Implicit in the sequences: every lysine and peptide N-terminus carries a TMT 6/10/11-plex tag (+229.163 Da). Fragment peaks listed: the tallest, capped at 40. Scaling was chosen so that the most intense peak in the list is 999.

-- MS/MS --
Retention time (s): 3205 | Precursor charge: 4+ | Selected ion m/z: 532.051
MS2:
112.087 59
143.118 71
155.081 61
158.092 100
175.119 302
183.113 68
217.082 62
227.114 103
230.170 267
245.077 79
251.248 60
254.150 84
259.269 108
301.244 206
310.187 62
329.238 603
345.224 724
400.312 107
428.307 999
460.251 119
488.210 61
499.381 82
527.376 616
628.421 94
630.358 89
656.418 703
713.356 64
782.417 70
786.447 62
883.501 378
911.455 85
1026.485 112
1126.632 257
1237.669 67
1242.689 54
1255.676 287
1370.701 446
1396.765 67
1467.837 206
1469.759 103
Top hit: VVVEVDESRPGVVADGLR, 0.99
PTMs: only the fixed ones; Theoretical neutral mass: 2124.1742 Da; Intensity explained: 88%
Identified fragments:
| m/z | ion |
|---|---|
| 112.087 | immonium R-NH3 |
| 155.081 | internal-PG |
| 158.092 | y1-NH3 |
| 175.119 | y1 |
| 217.082 | internal-ES |
| 230.170 | intact tag |
| 245.077 | internal-DE |
| 254.150 | internal-PGV |
| 301.244 | a1 |
| 329.238 | b1 |
| 345.224 | y3 |
| 400.312 | a2 |
| 428.307 | b2 |
| 460.251 | y4 |
| 488.210 | internal-DESR |
| 499.381 | a3 |
| 527.376 | b3 |
| 628.421 | a4 |
| 630.358 | y6 |
| 656.418 | b4 |
| 786.447 | y8 |
| 883.501 | y9 |
| 1126.632 | y11 |
| 1237.669 | y12-H2O |
| 1242.689 | b9 |
| 1255.676 | y12 |
| 1370.701 | y13 |
| 1396.765 | b11 |
| 1469.759 | y14 |

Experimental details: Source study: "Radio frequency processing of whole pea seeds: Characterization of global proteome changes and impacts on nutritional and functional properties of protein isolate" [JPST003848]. The specimen is from Lathyrus oleraceus subsp. oleraceus. The sample: material: seed protein isolate. Proteins were subjected to digestion with trypsin. Acquired on Q Exactive.